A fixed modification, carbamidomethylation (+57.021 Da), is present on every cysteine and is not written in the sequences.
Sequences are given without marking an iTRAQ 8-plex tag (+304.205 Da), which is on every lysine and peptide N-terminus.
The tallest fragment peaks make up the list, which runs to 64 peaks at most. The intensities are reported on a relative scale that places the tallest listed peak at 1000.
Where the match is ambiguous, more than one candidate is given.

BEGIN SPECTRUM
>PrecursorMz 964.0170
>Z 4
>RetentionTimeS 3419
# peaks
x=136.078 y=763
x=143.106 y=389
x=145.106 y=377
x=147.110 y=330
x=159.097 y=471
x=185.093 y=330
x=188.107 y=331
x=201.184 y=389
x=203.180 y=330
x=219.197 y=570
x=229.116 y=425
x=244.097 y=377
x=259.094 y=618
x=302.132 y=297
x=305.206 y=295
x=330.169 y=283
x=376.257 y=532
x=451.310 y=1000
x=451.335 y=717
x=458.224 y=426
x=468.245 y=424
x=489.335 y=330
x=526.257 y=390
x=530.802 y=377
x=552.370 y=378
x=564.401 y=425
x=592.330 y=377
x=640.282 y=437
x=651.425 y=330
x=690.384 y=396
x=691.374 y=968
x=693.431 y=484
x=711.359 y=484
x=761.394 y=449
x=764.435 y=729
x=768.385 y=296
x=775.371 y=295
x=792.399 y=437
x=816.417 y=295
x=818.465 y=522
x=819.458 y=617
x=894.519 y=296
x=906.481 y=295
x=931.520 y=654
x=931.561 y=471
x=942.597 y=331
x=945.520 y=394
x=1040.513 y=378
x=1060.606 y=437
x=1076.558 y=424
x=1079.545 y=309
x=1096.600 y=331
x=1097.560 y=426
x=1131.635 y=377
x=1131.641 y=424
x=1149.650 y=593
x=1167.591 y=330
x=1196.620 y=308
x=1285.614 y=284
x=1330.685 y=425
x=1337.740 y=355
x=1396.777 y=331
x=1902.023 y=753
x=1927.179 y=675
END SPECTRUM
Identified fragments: 451.310: y1 | 693.431: y3 | 376.257: b1 | 489.335: b2 | 818.465: b6 | 931.561: b7 | 1060.606: b8 | 1131.635: b9 | 690.384: y10-NH3^2 | 136.078: imm. Y
Peptide matches:
- AISNAGLEASQIDYYEINEAFSVVSLANQK [90%]
Modifications: only the fixed ones
Elemental formula: C157[13C]14H270N42[15N]2O56
Mass error: +9.0 ppm
Backbone bonds with an ion: 8 of 29
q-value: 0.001

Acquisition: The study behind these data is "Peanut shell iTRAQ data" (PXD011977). The sample material stems from Arachis hypogaea. The sample: run type: fraction series; material: shell; extract: high-pH reversed-phase peptide fraction; itraq channels: mixed treatment conditions. Proteolysis was carried out with trypsin. The peptides were measured on TripleTOF 5600.